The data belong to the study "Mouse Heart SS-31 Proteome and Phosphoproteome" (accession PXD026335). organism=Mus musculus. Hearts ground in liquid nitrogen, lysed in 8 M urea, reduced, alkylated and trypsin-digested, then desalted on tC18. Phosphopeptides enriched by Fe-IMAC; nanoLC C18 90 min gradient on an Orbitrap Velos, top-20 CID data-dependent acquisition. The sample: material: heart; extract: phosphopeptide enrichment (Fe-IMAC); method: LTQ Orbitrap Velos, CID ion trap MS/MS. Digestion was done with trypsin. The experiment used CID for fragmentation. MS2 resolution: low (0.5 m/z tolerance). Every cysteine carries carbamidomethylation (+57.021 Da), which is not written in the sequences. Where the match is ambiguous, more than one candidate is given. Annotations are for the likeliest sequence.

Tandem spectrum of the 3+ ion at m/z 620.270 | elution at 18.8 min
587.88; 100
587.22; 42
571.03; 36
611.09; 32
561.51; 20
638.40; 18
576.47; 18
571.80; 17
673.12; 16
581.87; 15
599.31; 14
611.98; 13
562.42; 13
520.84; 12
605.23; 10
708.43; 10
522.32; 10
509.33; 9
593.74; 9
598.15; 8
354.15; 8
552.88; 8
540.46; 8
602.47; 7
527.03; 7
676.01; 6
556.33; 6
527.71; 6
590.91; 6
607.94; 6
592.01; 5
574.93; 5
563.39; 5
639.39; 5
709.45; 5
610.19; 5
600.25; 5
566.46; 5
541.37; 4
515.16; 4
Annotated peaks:
- 509.33: y5
- 708.43: y7
- 576.47: b10++
- 676.01: b12++
- 587.88: precursor-H3PO4+++
- 709.45: y7 isotope
Best match: KRHS[+79.9663]GDFGADAQGAM[+15.9949]SK
Chance of being right: 45%
Runners-up: KRHSGDFGADAQGAM[+15.9949]S[+79.9663]K [15%]; anything else [40%]
Positional isomers that this scan does not fully resolve.